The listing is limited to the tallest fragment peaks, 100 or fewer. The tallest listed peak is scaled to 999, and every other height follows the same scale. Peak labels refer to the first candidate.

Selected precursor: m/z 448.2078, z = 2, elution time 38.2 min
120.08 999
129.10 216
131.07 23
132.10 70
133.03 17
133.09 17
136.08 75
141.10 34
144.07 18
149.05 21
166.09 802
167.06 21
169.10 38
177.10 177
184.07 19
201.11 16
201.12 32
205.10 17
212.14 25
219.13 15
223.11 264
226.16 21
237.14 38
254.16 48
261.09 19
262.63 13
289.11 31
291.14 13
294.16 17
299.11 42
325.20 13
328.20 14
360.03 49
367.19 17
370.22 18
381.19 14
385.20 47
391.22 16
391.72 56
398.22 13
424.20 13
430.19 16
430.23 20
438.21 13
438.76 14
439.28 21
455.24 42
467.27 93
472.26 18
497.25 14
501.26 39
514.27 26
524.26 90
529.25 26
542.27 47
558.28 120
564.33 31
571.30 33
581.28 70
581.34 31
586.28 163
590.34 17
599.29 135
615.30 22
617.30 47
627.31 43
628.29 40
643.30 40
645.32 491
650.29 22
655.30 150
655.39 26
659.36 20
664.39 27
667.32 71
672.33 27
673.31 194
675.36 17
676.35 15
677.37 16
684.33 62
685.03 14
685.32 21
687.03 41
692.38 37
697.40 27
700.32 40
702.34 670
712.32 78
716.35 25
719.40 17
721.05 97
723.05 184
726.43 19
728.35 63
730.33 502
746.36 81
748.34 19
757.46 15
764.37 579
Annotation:
y1 +F: 166.09
y2 +G: 223.11
y7: 667.32
y8 +P: 764.37
b3 +MPR: 385.20
b5 +GS: 529.25
b6 +G: 586.28
b7 +S: 673.31
b8 +G: 730.33
y2-H2O: 205.10
y7-NH3: 650.29
y8-H2O: 746.36
b3-H2O: 367.19
b7-H2O: 655.30
b8-H2O: 712.32
a2: 201.11
a5: 501.26
a6: 558.28
a7: 645.32
a8: 702.34
internal PR: 254.16
internal GSGS: 289.11
internal PRGS: 398.22
internal PRGSG: 455.24
internal PRGSGS: 542.27
imm. F: 120.08
Top candidate: MPRGSGSGF (99%)
PTMs: none | Chemical formula: C37H58N12O12S | Calculated mass: 894.4018 Da | Error: -0.8 ppm | Intensity explained: 66% | Cleavages seen: 7 of 8 | Neutral mass: 894.401 Da | Residues whose order the peaks leave open: G4-S5

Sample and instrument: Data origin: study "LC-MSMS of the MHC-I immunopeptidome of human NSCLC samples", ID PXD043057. Sample: Homo sapiens. Keep in mind that nobody digested this sample with a protease before measuring it. Data acquired on orbitrap.